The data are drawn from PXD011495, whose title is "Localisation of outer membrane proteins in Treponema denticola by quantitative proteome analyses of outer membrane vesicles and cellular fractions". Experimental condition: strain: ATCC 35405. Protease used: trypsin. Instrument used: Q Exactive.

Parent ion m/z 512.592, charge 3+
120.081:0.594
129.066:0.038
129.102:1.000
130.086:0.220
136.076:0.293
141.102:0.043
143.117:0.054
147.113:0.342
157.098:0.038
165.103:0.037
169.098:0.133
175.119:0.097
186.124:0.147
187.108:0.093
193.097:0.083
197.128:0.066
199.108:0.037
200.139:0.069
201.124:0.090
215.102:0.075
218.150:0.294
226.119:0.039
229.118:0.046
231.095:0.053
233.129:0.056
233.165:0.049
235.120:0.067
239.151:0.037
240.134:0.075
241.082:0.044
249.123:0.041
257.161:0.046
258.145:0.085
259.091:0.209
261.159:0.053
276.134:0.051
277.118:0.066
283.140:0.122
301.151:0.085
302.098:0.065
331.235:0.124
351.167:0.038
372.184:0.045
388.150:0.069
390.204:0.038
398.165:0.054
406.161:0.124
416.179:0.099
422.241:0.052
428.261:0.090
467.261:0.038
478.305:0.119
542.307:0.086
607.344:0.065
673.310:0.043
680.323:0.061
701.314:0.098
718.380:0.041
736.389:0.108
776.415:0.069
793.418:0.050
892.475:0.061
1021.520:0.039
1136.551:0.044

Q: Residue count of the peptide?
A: Residue count: 14.

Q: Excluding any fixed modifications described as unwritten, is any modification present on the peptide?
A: The answer is no.

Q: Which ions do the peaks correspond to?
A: {"147.11": "y1 +K", "218.15": "y2 +A", "331.24": "y3 +L", "478.31": "y4 +F", "607.34": "y5 +E", "736.39": "y6 +E", "892.48": "y8 +GV", "1021.52": "y9 +E", "1136.55": "y10 +D", "215.10": "b2 +VD", "701.31": "b7", "129.10": "y1-H2O", "130.09": "y1-NH3", "200.14": "y2-H2O", "201.12": "y2-NH3", "718.38": "y6-H2O", "249.12": "b5-H2O²⁺", "187.11": "a2", "301.15": "internal DGK", "302.10": "internal DEG", "388.15": "internal EEF-H2O", "390.20": "internal EFL", "406.16": "internal EEF", "416.18": "internal DGKD", "120.08": "imm. F"}

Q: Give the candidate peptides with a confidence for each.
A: VDGKDEGVEEFLAK (confident)

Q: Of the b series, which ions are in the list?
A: b2 and b7.

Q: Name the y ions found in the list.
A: y1, y2, y3, y4, y5, y6, y8, y9 and y10.

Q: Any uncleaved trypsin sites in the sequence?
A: Missed cleavages: 1; C-terminal to K4.